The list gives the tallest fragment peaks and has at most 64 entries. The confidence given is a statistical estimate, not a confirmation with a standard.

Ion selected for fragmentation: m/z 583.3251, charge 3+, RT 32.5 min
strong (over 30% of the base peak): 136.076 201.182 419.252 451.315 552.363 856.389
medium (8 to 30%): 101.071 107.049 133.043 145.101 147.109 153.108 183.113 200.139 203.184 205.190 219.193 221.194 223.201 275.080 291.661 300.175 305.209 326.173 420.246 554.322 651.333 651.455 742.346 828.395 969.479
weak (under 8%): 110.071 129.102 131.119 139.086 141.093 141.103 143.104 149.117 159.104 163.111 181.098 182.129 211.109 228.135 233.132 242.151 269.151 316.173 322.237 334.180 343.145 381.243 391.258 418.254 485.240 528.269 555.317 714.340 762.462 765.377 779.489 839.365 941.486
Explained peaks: y1 +K[+304.2054] = 451.315, y2 +T = 552.363, y4 +QV = 779.489, b1 +[+304.2054]-N = 419.252, b3 +YC[+57.0215] = 742.346, b4 +N = 856.389, b5 +I = 969.479, y4-NH3 = 762.462, y4-H2O^2+ = 381.243, b4-NH3 = 839.365, a1 = 391.258, a2 = 554.322, a4 = 828.395, internal-NI-CO = 200.139, internal-NI = 228.135, internal-IQ = 242.151, internal-C[+57.0215]N = 275.080, imm Q = 101.071, imm C(cam) = 133.043, imm Y = 136.076, tag ion = 305.209
Peptide candidates:
- [+304.2054]-NYC[+57.0215]NIQVTK[+304.2054] 99%
Monoisotopic mass: 1746.9548 Da
Error: -0.8 ppm
Bond coverage: 6 of 8
Protein match: Coatomer subunit delta (ARCN1, A0A452G5I4)
Position in protein: 476-484
Organism: Capra hircus
Order not shown by the fragments: Y2-C3, Q6-V7

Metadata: The analysed material came from Capra hircus. Recorded for this sample: strain: Anhui white goat; material: ovary; itraq mix: prepubertal and pubertal ovaries. Enzyme: trypsin. Run on Q Exactive HF.